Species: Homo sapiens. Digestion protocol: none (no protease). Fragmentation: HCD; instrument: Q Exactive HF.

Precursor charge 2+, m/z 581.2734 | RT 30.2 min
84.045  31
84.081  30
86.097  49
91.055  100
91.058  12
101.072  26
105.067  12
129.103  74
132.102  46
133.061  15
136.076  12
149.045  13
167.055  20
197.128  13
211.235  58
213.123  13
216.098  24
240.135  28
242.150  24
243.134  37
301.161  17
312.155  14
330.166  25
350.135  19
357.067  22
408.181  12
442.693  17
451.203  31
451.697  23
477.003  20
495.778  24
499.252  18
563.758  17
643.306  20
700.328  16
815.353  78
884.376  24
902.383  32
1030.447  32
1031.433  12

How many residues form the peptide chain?
Residues: 12.

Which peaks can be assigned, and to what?
132.102 y1+ +L, 499.252 b5+, 643.306 b7+ +GS, 700.328 b8+ +G, 815.353 b9+ +D, 408.181 b9++, 902.383 b10+ +S, 451.697 b10++, 1030.447 b11+ +Q, 242.150 y2-H2O+, 243.134 y2-NH3+, 330.166 y3-NH3+, 240.135 b2-H2O+, 884.376 b10-H2O+, 442.693 b10-H2O++, 216.098 int(SQ), 84.045 immonium E-H2O, 84.081 immonium K-NH3, 86.097 immonium L/I, 101.072 immonium Q

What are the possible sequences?
KEGPSGSGDSQL (prob. 99%)

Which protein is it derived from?
General transcription factor 3C polypeptide 1 (GTF3C1, Q12789), residues 742 to 753.

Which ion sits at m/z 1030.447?
Peak m/z 1030.447 -> b11+: the first 11 residues (KEGPSGSGDSQ), charge 1+.